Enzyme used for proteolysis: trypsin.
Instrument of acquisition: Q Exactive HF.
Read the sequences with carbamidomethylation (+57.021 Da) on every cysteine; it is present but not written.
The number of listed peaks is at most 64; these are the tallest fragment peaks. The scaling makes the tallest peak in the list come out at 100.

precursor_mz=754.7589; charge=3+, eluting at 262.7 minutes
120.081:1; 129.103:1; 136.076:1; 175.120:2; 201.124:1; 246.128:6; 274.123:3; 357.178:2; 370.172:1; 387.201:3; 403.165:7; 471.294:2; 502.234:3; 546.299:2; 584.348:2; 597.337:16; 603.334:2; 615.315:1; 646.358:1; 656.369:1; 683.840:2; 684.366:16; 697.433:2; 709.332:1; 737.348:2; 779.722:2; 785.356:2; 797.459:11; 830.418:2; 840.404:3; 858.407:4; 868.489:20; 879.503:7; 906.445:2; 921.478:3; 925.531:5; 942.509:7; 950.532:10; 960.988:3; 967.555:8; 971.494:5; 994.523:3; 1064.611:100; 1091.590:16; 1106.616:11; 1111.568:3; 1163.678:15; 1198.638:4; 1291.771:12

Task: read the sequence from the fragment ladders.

The 3+ precursor at m/z 754.7589 corresponds to a neutral mass of 2261.255 Da.

y series, read from the C-terminus, starting from water plus a proton (19.018):
y1 175.120: +156.102 = R
y3 387.201: +212.081 = possibly D + P
y5 597.337: +210.136 = possibly L/I + P
y6 684.366: +87.029 = S
y7 797.459: +113.093 = L/I
y8 868.489: +71.030 = A
y9 967.555: +99.066 = V
y10 1064.611: +97.056 = P
y11 1163.678: +99.067 = V
y12 1291.771: +128.093 = K
End of the y ladder to MH+: 970.49 = a gap (residues unknown)

The b ions, taken from the N-terminus, build up from a proton (1.007):
b2 274.123: +273.116 = possibly C(+57.02) + L/I, or S + W
b3 403.165: +129.042 = E
b4 502.234: +99.069 = V
b5 615.315: +113.081 = L/I
b7 858.407: +243.092 = possibly D + Q, or E + N, or G + W
b8 971.494: +113.087 = L/I
b10 1198.638: +227.144 = possibly A + R, or K + V, or L/I + N, or Q + V

From these steps alone: [273.116 Da]EVL[243.092 Da]LKVPVALS[210.136 Da][212.081 Da]R. L is written for L/I.

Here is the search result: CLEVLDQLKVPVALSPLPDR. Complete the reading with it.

C[+57.0215]L weighs 273.115, for the gap of 273.116.
DQ weighs 243.086, for the gap of 243.092.
PL weighs 210.137, for the gap of 210.136.
PD weighs 212.080, for the gap of 212.081.
Total: 2261.245 Da calculated, 2261.255 Da from the precursor.

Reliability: high, 99%
Peak labels:
1064.61,y10
868.49,y8
684.37,y6
597.34,y5
1163.68,y11
1291.77,y12
797.46,y7
950.53,y9-NH3
967.56,y9
403.17,b3
246.13,a2
971.49,b8
858.41,b7
1198.64,b10
840.40,b7-H2O
387.20,y3
274.12,b2
502.23,b4
175.12,y1
357.18,int(LDQ)
370.17,y3-NH3
615.32,b5
201.12,int(LS)